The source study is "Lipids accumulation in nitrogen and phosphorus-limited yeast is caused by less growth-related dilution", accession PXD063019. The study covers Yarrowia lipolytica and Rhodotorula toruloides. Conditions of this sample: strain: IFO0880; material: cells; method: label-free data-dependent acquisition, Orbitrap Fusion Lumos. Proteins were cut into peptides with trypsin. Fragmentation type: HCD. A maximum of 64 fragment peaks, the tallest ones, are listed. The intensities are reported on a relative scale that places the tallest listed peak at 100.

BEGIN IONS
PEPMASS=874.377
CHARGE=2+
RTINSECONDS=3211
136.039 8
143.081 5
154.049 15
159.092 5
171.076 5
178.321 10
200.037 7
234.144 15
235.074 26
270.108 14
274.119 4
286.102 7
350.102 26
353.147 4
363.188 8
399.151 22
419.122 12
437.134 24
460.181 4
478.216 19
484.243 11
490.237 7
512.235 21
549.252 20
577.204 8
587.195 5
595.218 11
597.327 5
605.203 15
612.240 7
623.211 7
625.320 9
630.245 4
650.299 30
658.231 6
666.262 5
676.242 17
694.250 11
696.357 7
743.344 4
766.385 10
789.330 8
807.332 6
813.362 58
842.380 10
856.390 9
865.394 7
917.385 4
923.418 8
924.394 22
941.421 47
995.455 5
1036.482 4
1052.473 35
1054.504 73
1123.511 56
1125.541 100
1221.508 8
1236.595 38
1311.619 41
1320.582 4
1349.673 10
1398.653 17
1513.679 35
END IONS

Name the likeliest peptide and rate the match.
SM[Oxidation]DSWALQYTADESK (prob. 99%)

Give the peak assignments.
ion	m/z
y10	1125.541
y9	1054.504
y7	813.362
y8	941.421
y11	1311.619
y13	1513.679
y6	650.299
b3	350.102
b2	235.074
b4	437.134
y8-NH3	924.394
y5	549.252
y4	478.216
b6-H2O	676.242
y12	1398.653
b5-H2O	605.203
y2	234.144
b4-H2O	419.122
b6	694.250
a5	595.218
precursor-CH4SO^2	842.380
y8-H2O	923.418
y3	363.188
b7-H2O	789.330
b5	623.211
b3-CH4SO	286.102
b7	807.332
immonium W	159.092
b2-CH4SO	171.076
b8-H2O	917.385
int DSWA	460.181
int SW	274.119

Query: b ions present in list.
b2, b3, b4, b5, b6 and b7.

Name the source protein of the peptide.
Eukaryotic translation initiation factor 2A (FGENESH: predicted gene_2.535, A0A0K3CAE2, Rhodotorula toruloides), residues 126 to 140.

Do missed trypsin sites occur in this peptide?
Missed cleavages: none.

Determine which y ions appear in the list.
y2, y3, y4, y5, y6, y7, y8, y9, y10, y11, y12 and y13.